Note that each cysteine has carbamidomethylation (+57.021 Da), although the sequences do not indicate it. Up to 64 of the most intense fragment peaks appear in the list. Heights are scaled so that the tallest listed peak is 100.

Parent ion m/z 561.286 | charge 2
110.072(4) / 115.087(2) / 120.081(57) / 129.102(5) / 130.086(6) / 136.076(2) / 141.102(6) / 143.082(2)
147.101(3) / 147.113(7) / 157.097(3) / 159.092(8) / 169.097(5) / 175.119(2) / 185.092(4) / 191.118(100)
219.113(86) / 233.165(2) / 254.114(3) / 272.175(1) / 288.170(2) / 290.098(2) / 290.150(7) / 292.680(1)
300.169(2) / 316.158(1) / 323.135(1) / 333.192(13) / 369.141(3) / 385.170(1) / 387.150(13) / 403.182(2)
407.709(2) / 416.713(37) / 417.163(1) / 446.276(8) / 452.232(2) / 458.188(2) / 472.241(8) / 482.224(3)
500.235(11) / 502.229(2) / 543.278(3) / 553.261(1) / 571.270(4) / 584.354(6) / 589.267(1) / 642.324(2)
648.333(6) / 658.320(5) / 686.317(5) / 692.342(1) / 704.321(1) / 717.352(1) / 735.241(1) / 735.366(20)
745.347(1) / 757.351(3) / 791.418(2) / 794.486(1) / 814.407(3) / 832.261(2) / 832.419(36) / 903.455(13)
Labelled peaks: 147.11 is y1; 333.19 is y2; 446.28 is y3; 648.33 is y5; 735.37 is y6; 832.42 is y7; 416.71 is y7++; 903.46 is y8; 452.23 is y8++; 219.11 is b2; 290.15 is b3; 129.10 is y1-H2O; 130.09 is y1-NH3; 316.16 is y5-NH3++; 717.35 is y6-H2O; 814.41 is y7-H2O; 407.71 is y7-H2O++; 191.12 is a2; 141.10 is internal AP-CO; 157.10 is internal PS-CO; 169.10 is internal AP; 185.09 is internal PS; 272.18 is internal LW-CO; 290.10 is internal SSD; 300.17 is internal LW; 387.15 is internal PSSD; 403.18 is internal SSDL; 500.24 is internal PSSDL; 502.23 is internal SDLW; 686.32 is internal PSSDLW; 120.08 is imm F; 159.09 is imm W
Proposed peptide: AFAPSSDLWK - almost certain
Calculated mass: 1120.5553 Da
Backbone bonds with an ion: 7 of 9
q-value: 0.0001
From protein: Dynein axonemal heavy chain 7 (CHLRE_05g244250v5, A0A2K3DSC5)
Position in protein: 1046-1055
Measured neutral mass: 1120.557 Da

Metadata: In terms of species, the sample is from Chlamydomonas reinhardtii. Experimental condition: strain: 21gr (CC-1690, mt+); genotype: wild type; material: cilia. Enzymatic digestion was performed using trypsin. Instrument used: Q Exactive HF. Fragmentation used: HCD.